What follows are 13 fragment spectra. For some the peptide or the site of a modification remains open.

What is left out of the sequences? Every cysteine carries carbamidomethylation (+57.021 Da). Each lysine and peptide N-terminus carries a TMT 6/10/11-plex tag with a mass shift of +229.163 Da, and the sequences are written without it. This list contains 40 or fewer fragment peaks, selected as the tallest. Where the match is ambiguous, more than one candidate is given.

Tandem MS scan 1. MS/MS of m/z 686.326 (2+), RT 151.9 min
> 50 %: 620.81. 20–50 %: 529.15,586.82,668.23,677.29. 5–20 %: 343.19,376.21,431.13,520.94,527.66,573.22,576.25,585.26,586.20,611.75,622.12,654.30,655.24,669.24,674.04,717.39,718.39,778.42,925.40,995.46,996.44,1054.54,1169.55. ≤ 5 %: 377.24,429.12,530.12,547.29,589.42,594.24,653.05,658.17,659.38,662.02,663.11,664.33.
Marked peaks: y5 at 594.24; b3 at 547.29; b6 at 778.42; b7 at 925.40; b8 at 1054.54; b9 at 1169.55; y5-H2O at 576.25; b3-H2O at 529.15; parent-H2O 2+ at 677.29; b3-H2O isotope at 530.12
Suggested sequence: SETSGSFEDAL
Assignment confidence: 99%
Other possibilities: n/a
Order not shown by the fragments: S1-T3, S4-S6, A10-L11

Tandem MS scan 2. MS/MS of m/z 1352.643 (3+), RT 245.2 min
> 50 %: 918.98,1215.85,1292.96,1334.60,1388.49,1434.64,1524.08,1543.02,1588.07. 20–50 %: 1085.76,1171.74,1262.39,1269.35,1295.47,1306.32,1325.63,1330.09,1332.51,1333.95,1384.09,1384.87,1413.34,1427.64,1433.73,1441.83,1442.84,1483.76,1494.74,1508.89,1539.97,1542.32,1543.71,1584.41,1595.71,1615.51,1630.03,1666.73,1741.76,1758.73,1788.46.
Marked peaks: y10 at 1171.74; y12 at 1433.73; y25 2+ at 1384.09; y26 2+ at 1441.83; b21 2+ at 1262.39
Suggested sequence: ELVQTVNCDPGLAVGYDEFN(deam)AVDFSGTFFINTER picked at isotope +1
Assignment confidence: 20%
Other possibilities: ELVQTVN(deam)CDPGLAVGYDEFNAVDFSGTFFINTER picked at isotope +1 (confidence 20%); ELVQTVNCDPGLAVGYDEFNAVDFSGTFFIN(deam)TER picked at isotope +1 (confidence 15%)

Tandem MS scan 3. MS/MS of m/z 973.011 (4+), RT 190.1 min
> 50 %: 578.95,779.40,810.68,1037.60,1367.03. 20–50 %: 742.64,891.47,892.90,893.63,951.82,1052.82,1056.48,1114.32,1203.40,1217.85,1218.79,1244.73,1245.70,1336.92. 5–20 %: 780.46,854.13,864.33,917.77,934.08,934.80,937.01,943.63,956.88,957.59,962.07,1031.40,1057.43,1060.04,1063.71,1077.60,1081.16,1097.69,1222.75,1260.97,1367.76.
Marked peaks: y7 at 779.40; y17 2+ at 892.90; y18 2+ at 957.59; y22 2+ at 1203.40; y23 2+ at 1260.97; y25 2+ at 1367.03; b6 2+ at 578.95; b9 2+ at 742.64; b11 2+ at 864.33; b14 2+ at 1052.82; b18 3+ at 854.13; b19 2+ at 1336.92; b24 3+ at 1037.60; y7 isotope at 780.46
Suggested sequence: NQIKVDLVDENFTELRGEIAGPPDTPYEGGR picked at isotope +1
Assignment confidence: 60%
Other possibilities: n/a

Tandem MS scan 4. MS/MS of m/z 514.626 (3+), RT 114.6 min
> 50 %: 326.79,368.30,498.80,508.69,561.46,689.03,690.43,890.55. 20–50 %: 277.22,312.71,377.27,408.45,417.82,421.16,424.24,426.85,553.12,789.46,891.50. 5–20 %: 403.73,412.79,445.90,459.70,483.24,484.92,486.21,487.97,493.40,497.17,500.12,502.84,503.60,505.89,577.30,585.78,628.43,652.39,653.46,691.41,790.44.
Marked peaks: y4 at 421.16; y5 at 577.30; y6 at 690.43; y7 at 789.46; y8 at 890.55; y8 2+ at 445.90; y11 2+ at 628.43; b2 at 424.24; b3 2+ at 277.22; b4 at 652.39; b4 2+ at 326.79; b5 2+ at 377.27; b6 2+ at 426.85; b7 2+ at 483.24; b8 2+ at 561.46; b11 2+ at 689.03; b11 3+ at 459.70; y9-H2O 2+ at 486.21; b6-H2O 2+ at 417.82; parent-H2O 3+ at 508.69; y6 isotope at 691.41; y7 isotope at 790.44; y8 isotope at 891.50
Suggested sequence: GHEVTVLRPSAF
Assignment confidence: 99%
Other possibilities: n/a
Order not shown by the fragments: P9-A11

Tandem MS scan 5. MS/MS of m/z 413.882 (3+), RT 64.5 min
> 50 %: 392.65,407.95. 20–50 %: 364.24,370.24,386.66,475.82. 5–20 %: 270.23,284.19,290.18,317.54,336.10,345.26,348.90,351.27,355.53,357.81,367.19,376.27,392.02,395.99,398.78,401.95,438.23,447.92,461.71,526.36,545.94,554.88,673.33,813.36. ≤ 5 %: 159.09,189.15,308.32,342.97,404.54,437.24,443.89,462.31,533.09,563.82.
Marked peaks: y2 at 189.15; y3 at 290.18; y6 at 673.33; y7 2+ at 401.95; y8 2+ at 437.24; b1 at 367.19; b2 at 438.23; b3 2+ at 284.19; b4 2+ at 357.81; b5 at 813.36; b6 2+ at 475.82; b7 3+ at 351.27; b8 2+ at 554.88; b8 3+ at 370.24; y7-H2O 2+ at 392.65; b8-H2O 2+ at 545.94; y5 or b7 2+ at 526.36
Suggested sequence: HAEM(ox)VHTGL
Assignment confidence: 99%
Other possibilities: n/a
Order not shown by the fragments: none

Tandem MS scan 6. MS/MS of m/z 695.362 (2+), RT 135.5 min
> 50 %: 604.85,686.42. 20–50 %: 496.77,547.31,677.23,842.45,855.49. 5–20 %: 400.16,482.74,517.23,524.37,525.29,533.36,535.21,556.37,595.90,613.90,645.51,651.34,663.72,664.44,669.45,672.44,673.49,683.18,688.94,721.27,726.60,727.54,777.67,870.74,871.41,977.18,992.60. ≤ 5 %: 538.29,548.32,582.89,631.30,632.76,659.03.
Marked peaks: y4 at 535.21; y6 at 721.27; b3 at 556.37; b4 at 669.45; b5 at 726.60; b6 at 855.49; b7 at 992.60; b7 2+ at 496.77; b8 2+ at 547.31; b9 2+ at 604.85; y4-H2O at 517.23; b3-H2O at 538.29; b4-H2O at 651.34; parent-H2O 2+ at 686.42
Suggested sequence: VNLIGEHTDY
Assignment confidence: 99%
Other possibilities: n/a
Order not shown by the fragments: V1-L3

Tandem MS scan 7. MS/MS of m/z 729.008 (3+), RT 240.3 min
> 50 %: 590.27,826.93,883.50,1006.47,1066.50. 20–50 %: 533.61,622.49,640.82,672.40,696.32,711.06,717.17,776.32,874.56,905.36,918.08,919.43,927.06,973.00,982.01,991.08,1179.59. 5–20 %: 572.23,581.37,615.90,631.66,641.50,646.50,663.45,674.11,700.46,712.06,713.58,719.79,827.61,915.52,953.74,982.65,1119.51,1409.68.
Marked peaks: y6 at 776.32; y7 at 905.36; y8 at 1006.47; y9 at 1119.51; b7 at 919.43; b8 at 1066.50; b8 2+ at 533.61; b9 at 1179.59; b9 2+ at 590.27; b10 2+ at 640.82; b11 at 1409.68; b13 2+ at 826.93; b14 2+ at 883.50; b15 2+ at 927.06; b16 2+ at 991.08; b9-H2O 2+ at 581.37; b11-H2O 2+ at 696.32; b14-H2O 2+ at 874.56; b15-H2O 2+ at 918.08; b16-H2O 2+ at 982.01
Suggested sequence: IDSDSDGFLTENELSQW
Assignment confidence: 90%
Other possibilities: n/a
Order not shown by the fragments: I1-G7, N12-E13

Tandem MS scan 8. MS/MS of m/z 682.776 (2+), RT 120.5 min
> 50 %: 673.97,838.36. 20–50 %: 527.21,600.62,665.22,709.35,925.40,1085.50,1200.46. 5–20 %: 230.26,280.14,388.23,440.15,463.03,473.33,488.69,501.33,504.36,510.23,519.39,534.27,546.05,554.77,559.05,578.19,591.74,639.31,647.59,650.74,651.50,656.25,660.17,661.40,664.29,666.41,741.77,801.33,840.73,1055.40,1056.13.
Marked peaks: y2 at 280.14; y3 at 440.15; y4 at 527.21; y5 at 656.25; b3 at 578.19; b4 at 709.35; b5 at 838.36; b6 at 925.40; b7 at 1085.50; y4-NH3 at 510.23; y5-NH3 at 639.31; parent-H2O 2+ at 673.97
Suggested sequence: SCTMESCNF
Assignment confidence: 99%
Other possibilities: n/a
Order not shown by the fragments: S1-T3, N8-F9

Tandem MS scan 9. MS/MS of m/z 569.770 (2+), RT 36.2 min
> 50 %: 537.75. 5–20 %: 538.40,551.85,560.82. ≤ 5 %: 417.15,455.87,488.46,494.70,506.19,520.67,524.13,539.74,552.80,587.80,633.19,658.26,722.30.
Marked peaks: parent-H2O 2+ at 560.82
Suggested sequence: M(ox)ESENQR
Assignment confidence: 40%
Other possibilities: n/a

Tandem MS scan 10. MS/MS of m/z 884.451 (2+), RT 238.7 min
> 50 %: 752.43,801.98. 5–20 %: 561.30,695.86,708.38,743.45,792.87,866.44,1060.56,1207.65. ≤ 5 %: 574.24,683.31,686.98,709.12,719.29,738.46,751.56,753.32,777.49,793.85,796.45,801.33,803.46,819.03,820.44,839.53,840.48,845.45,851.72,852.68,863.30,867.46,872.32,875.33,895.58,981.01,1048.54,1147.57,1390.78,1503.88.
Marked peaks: y9 at 1060.56; y10 at 1207.65; b3 at 561.30; b4 at 708.38; b7 at 1048.54; b8 at 1147.57; b10 at 1390.78; b11 at 1503.88; a5 at 777.49
Suggested sequence: ETTFPDQVQDLVF
Assignment confidence: 90%
Other possibilities: n/a
Order not shown by the fragments: E1-T3, P5-Q7, Q9-D10, V12-F13

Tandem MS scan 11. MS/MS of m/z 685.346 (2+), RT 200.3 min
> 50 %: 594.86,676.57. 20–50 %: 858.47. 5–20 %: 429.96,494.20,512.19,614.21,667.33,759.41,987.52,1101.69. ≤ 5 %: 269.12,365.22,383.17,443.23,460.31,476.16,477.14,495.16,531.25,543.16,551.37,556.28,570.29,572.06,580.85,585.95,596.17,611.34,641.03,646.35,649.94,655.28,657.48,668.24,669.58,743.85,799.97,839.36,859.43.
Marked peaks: y2 at 269.12; y3 at 383.17; y4 at 512.19; y5 at 611.34; b2 at 460.31; b3 at 531.25; b4 at 646.35; b5 at 759.41; b6 at 858.47; b7 at 987.52; b8 at 1101.69; y4-H2O at 494.20; parent-H2O 2+ at 676.57; b6 isotope at 859.43
Suggested sequence: MVADLVENSY
Assignment confidence: 99%
Other possibilities: n/a
Order not shown by the fragments: M1-V2, S9-Y10

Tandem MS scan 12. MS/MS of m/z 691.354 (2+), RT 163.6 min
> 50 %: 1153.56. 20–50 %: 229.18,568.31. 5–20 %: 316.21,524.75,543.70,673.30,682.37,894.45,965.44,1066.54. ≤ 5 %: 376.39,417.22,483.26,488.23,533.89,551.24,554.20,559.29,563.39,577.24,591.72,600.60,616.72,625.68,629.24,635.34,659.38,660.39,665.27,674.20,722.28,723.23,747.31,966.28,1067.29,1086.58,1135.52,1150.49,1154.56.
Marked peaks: y2 at 229.18; y3 at 316.21; y4 at 417.22; y5 at 488.23; y6 at 635.34; b4 at 660.39; b5 at 747.31; b6 at 894.45; b7 at 965.44; b8 at 1066.54; b9 at 1153.56; b9-H2O at 1135.52; parent-H2O 2+ at 682.37; b7 isotope at 966.28; b9 isotope at 1154.56
Suggested sequence: EATESFATSPL
Assignment confidence: 99%
Other possibilities: n/a
Order not shown by the fragments: E1-E4, P10-L11

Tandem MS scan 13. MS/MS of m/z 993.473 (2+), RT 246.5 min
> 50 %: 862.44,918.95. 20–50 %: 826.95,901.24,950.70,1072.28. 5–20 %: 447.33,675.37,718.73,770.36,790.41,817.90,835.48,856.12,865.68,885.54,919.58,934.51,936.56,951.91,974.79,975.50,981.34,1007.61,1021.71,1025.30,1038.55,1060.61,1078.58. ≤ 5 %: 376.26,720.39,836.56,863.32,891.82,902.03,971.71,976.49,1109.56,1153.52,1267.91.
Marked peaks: y4 at 447.33; y6 at 675.37; b5 at 790.41; b7 at 1038.55; b8 at 1109.56
Suggested sequence: ADCTITM(ox)ADSDLLALM
Assignment confidence: 90%
Other possibilities: n/a
Order not shown by the fragments: A1-I5, T6-M7, D9-S10, D11-L12, L13-M16

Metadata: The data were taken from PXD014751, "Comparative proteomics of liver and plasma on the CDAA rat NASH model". The sample analysed here came from Rattus norvegicus. Sample details: strain: Han Wistar (RjHan:WI); time: 12 weeks on diet; diet: CDAA and CSAA animals mixed in one TMT plex. Protease used: trypsin. MS instrument: Orbitrap Fusion Lumos | fragmentation: CID. Low-resolution MS/MS; allow 0.5 m/z on fragment masses.